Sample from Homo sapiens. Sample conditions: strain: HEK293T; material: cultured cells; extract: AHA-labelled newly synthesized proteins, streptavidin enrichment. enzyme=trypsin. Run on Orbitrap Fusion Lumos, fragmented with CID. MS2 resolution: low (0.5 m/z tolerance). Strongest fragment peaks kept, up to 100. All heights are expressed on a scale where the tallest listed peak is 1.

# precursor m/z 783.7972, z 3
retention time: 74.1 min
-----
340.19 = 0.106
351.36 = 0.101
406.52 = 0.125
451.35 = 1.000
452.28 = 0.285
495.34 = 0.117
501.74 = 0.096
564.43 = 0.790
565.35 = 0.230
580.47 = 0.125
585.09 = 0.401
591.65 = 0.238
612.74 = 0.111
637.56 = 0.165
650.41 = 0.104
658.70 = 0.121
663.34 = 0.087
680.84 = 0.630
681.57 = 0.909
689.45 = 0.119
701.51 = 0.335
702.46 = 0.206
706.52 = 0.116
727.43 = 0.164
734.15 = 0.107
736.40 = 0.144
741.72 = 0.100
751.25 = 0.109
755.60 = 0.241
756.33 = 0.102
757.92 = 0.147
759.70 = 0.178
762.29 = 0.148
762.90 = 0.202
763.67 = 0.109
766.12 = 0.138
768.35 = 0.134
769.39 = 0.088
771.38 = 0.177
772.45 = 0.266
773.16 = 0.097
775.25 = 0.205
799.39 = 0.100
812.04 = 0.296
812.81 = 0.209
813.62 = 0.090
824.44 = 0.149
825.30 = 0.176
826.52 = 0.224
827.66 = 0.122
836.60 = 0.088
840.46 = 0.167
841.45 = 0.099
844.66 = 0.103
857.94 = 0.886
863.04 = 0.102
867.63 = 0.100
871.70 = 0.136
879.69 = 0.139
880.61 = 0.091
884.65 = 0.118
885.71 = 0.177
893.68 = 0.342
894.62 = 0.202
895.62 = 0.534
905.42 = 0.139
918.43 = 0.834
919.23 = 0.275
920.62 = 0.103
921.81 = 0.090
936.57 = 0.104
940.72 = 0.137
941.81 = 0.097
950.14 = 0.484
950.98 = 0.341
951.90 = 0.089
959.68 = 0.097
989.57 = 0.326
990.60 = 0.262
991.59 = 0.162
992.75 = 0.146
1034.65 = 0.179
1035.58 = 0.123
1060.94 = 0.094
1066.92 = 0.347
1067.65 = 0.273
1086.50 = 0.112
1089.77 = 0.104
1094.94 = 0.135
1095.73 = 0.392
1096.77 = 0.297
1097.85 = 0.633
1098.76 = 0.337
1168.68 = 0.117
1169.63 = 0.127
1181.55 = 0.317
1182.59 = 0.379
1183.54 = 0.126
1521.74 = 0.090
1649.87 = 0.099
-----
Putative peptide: [TMTpro]-TLVAHYPPVQVLFEK[TMTpro] 99%
Elemental formula: C100[13C]14H179N21[15N]4O27
Theoretical neutral mass: 2348.3753 Da
Precursor error: -2.4 ppm
Explained intensity: 24%
Backbone bonds with an ion: 9 of 14
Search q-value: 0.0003
Protein match: DNA mismatch repair protein Msh6 (MSH6, P52701)
Protein positions: 584-598
Species: Homo sapiens
Observed mass: 2348.370 Da
Residues whose order the peaks leave open: T1-A4, P8-V9, Q10-V11
Ions assigned:
y1 451.35
y1+i 452.28
b6(2+) 495.34
y2 580.47
y9(2+) 680.84
b4 689.45
y3 727.43
b11(2+) 755.60
b12(2+) 812.04
b5 826.52
b5+i 827.66
y4 840.46
y4+i 841.45
b13(2+) 885.71
b14(2+) 950.14
b6 989.57
b6+i 990.60
y6 1067.65
b7 1086.50